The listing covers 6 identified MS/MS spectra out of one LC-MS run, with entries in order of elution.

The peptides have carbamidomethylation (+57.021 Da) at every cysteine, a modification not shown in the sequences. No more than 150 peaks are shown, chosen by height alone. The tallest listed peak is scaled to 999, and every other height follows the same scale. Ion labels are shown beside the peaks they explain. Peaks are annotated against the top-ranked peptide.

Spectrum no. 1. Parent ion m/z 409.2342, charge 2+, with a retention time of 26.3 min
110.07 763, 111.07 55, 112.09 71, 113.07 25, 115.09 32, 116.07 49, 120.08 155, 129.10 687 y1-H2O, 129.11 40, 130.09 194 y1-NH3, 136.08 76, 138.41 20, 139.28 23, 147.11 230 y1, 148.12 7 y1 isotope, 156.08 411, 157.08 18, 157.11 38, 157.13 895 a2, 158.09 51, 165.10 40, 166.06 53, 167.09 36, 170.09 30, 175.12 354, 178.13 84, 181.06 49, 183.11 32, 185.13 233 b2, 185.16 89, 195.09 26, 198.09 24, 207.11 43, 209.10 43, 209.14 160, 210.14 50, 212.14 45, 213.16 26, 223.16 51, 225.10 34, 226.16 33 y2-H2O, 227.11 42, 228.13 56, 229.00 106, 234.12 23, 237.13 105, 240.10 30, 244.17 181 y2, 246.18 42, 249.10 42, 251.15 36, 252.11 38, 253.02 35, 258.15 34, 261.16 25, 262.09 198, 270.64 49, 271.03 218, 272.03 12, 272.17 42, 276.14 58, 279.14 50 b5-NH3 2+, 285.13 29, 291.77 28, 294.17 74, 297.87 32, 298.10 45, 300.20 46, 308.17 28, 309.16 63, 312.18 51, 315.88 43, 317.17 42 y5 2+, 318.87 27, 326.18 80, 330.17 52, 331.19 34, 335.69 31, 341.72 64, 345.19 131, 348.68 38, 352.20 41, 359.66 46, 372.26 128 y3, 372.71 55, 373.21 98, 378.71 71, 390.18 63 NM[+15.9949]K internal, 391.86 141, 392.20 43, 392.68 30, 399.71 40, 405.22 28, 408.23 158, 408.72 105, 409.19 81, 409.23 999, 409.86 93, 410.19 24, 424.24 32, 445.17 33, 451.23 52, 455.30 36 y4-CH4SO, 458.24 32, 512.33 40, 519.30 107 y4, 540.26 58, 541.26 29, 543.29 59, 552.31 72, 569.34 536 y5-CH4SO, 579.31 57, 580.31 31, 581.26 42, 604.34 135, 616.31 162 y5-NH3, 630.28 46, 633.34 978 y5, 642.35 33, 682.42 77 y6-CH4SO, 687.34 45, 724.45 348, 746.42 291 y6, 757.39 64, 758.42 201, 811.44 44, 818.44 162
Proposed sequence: ALNM[+15.9949]KPK
Confidence: very strong
Could also be: none
Molecular formula: C35H64N10O10S

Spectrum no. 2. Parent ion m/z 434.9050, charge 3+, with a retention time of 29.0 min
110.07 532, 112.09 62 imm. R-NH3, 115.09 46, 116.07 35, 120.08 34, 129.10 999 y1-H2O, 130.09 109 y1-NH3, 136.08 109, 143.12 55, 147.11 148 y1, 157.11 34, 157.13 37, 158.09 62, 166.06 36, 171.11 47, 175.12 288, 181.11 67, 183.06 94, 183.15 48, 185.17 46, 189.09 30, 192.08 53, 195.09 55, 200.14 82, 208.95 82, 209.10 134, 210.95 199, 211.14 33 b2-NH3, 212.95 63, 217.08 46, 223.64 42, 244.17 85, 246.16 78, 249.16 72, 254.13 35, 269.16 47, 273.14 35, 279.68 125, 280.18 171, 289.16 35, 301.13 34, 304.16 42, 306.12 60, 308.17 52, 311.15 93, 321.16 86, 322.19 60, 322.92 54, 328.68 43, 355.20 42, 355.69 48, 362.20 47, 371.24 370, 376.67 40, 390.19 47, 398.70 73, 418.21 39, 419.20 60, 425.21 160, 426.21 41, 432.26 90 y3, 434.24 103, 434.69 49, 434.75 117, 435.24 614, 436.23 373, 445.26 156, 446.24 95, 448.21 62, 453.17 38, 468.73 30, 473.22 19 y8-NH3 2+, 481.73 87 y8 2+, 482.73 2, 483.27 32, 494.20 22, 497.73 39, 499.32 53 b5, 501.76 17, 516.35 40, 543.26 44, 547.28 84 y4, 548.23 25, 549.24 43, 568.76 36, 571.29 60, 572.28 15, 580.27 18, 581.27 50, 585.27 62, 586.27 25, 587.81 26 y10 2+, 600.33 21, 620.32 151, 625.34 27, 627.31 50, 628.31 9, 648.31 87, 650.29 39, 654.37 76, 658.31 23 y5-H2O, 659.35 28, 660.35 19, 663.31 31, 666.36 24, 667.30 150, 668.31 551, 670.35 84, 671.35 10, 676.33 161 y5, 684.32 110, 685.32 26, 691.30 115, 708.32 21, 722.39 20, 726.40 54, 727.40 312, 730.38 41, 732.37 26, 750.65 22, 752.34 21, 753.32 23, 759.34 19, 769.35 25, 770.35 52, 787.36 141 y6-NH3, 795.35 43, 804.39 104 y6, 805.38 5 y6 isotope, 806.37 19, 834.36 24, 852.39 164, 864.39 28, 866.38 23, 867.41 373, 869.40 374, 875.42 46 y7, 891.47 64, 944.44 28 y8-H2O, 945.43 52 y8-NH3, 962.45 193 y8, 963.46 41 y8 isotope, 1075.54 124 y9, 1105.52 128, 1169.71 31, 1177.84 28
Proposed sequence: KVISAQEDERK
Confidence: strong
Could also be: none
Molecular formula: C54H95N17O20

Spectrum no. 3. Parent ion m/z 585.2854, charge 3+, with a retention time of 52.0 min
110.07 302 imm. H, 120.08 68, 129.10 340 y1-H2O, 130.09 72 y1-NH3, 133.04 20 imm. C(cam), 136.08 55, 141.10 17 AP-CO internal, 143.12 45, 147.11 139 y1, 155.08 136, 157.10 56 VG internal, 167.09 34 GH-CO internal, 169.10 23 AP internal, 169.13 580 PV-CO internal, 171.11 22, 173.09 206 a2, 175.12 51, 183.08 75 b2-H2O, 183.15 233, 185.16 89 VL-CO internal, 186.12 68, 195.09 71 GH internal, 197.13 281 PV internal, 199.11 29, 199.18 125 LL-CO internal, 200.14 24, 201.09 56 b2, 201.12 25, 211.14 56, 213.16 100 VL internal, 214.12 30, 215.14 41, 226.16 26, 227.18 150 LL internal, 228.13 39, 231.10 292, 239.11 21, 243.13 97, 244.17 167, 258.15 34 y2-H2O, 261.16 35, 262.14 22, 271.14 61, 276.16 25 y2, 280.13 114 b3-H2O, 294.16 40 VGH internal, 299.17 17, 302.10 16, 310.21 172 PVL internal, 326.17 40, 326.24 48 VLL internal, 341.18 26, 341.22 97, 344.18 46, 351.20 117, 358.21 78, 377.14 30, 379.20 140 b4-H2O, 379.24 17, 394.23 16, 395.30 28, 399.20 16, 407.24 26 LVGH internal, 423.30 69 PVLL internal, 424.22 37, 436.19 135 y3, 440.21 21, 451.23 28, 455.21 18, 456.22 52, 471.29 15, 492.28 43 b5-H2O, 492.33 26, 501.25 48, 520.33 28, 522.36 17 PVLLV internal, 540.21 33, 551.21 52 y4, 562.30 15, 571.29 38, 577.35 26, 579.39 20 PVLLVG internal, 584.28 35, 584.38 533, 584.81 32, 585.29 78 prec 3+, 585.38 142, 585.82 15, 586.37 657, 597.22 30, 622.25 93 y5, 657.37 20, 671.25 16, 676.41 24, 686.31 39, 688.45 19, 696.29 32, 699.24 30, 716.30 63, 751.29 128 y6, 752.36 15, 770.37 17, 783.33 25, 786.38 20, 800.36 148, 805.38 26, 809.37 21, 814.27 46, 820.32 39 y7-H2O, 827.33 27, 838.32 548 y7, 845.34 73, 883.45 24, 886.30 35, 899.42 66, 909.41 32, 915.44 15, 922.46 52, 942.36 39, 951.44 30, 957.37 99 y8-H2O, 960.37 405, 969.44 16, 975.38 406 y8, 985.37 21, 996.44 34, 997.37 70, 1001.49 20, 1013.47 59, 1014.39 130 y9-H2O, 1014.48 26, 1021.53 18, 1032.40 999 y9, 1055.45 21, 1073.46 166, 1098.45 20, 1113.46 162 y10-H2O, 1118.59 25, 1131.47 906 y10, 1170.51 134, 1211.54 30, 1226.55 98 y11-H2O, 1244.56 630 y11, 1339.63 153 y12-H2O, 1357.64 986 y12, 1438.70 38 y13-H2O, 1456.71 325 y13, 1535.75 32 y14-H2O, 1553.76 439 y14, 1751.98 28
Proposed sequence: EAPVLLVGHSEADCEK
Confidence: very strong
Could also be: none
Molecular formula: C74H120N20O27S

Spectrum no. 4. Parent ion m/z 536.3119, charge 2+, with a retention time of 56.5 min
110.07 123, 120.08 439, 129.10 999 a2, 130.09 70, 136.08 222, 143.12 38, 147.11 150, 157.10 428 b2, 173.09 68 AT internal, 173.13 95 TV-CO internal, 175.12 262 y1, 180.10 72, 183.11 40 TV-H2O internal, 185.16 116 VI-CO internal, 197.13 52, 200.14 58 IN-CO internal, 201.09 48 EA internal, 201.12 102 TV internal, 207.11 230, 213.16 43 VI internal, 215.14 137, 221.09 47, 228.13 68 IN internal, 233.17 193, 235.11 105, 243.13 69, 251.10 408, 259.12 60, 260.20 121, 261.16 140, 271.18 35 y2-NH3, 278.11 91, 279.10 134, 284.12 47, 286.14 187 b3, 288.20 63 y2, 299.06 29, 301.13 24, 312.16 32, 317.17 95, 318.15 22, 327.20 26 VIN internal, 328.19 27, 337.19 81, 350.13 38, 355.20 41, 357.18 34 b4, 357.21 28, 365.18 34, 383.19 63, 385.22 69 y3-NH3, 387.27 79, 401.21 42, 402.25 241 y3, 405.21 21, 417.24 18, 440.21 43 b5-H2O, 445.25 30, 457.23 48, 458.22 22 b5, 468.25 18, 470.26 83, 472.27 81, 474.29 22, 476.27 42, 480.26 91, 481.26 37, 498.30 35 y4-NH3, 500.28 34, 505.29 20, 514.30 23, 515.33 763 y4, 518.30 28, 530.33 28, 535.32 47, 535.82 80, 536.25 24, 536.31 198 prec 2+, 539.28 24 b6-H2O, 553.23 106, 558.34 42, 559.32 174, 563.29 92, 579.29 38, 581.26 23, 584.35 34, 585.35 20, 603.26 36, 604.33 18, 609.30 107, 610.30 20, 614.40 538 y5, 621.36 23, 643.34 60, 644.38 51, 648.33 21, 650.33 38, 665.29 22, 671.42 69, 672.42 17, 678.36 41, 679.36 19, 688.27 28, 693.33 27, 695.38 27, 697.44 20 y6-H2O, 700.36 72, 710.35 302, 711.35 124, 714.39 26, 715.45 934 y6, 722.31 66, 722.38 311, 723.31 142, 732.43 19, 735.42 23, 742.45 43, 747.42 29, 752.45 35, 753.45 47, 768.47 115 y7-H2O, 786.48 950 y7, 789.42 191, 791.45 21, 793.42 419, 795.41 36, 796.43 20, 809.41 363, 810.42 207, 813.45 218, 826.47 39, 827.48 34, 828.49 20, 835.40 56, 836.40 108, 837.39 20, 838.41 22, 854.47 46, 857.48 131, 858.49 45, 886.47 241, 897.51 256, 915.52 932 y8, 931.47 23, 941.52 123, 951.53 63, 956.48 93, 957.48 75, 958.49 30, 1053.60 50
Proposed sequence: GVEATVINLR
Confidence: very strong
Could also be: none
Molecular formula: C46H82N14O15

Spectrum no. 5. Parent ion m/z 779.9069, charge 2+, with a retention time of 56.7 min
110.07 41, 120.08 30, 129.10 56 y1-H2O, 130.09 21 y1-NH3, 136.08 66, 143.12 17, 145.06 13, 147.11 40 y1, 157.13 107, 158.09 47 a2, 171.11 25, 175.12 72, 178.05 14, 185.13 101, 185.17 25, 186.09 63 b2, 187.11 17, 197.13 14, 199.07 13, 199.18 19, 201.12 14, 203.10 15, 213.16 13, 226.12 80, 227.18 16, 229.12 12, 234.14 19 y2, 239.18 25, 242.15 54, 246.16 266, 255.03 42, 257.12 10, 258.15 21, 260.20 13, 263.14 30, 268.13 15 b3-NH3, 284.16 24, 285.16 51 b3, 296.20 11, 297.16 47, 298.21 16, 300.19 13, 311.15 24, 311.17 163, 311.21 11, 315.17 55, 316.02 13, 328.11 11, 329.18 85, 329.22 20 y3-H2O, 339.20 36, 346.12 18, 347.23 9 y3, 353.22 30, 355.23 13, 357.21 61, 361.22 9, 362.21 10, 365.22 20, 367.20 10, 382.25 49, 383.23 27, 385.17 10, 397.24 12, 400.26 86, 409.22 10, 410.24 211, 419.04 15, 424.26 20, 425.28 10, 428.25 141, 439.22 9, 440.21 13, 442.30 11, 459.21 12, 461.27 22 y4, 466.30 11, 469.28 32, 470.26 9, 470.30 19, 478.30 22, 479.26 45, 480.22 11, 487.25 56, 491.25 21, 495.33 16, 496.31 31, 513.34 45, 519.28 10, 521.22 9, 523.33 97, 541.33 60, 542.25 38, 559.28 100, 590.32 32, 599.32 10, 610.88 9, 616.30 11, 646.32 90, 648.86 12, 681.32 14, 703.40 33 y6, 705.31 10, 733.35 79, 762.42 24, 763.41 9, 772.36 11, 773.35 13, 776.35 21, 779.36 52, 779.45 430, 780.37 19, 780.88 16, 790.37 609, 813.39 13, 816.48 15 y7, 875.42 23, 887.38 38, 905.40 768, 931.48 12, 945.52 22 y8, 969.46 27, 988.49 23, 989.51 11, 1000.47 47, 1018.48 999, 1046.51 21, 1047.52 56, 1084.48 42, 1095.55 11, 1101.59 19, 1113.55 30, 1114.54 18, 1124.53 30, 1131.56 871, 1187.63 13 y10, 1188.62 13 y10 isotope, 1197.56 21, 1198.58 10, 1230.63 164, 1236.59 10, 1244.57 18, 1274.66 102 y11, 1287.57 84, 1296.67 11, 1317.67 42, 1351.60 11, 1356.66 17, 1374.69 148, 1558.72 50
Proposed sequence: NAVSNQELLENISK
Confidence: strong
Could also be: none
Molecular formula: C65H111N19O25

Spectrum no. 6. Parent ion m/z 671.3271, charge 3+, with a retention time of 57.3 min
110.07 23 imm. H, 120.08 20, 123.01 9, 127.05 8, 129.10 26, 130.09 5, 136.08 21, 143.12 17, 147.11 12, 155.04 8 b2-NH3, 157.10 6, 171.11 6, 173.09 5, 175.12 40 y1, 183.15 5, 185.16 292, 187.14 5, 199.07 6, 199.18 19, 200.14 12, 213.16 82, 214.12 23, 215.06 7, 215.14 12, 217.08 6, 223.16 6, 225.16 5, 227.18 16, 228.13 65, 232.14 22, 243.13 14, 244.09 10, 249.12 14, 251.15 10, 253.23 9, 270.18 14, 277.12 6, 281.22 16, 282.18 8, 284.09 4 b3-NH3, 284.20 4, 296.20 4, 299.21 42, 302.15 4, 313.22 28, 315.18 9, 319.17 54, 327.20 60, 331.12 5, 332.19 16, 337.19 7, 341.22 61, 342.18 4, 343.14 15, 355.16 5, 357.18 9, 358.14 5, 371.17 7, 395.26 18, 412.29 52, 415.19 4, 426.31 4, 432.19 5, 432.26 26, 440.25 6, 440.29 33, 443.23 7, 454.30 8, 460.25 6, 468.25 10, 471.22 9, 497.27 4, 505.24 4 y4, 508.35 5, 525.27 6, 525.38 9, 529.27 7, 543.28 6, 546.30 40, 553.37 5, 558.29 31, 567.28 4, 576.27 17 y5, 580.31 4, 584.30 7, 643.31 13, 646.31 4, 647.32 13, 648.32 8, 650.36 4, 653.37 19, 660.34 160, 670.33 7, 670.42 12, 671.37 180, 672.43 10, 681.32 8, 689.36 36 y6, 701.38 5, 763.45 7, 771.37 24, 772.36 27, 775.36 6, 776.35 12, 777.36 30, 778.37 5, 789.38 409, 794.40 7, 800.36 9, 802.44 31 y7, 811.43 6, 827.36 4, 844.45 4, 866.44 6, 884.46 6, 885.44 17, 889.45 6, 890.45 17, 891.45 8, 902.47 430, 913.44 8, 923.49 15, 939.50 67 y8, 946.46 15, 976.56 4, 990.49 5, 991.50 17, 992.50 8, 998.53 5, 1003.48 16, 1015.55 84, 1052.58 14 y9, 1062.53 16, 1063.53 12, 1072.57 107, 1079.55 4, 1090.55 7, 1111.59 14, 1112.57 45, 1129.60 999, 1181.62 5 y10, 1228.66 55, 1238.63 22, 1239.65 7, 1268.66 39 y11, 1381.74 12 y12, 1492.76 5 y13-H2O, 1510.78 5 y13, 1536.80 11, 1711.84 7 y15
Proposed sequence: GNESNEISEIHILANSER
Confidence: strong
Could also be: none
Molecular formula: C82H134N26O33
Probably co-isolated: LVGGLIENNISGR, 2+, precursor 671.38. Ions: b2 (213.16), y2 (232.14), b3 (270.18), y3 (319.17), b4 (327.20), y4 (432.26), b5 (440.29), y5 (546.30), b6 (553.37), y6 (660.34), y7 (789.38), y8 (902.47), y9 (1015.55), y10 (1072.57), y11 (1129.60), y12 (1228.66)

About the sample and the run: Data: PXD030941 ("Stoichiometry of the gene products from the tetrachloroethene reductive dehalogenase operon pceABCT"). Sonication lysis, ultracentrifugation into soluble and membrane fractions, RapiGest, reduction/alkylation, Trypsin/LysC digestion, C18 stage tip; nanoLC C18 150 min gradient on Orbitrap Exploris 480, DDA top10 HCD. Peptides were produced with trypsin as the protease. Instrument for these spectra: Orbitrap Exploris 480.